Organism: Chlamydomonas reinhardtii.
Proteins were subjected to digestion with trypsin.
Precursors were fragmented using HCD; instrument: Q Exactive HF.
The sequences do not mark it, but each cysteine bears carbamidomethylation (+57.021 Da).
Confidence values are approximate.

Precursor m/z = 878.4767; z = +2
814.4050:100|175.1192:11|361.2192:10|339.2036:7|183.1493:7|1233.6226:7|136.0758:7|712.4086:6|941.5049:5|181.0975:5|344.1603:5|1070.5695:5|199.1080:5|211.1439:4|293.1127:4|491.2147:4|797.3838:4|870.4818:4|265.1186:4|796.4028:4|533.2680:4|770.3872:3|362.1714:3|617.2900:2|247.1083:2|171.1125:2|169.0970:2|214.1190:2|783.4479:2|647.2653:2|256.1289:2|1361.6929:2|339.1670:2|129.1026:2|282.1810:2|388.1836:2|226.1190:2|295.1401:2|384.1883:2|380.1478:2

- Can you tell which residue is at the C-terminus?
  Arginine (R)

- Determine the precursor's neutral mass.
  From (m/z − 1.00728) × 2 we get 1754.939 Da.

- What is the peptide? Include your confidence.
  LAPLQYEASAPALGGAAR 0.99

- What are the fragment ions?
  * 136.0758 = imm. Y
* 175.1192 = y1
* 282.1810 = b3
* 712.4086 = y8
* 783.4479 = y9
* 870.4818 = y10
* 941.5049 = y11
* 1070.5695 = y12
* 1233.6226 = y13
* 1361.6929 = y14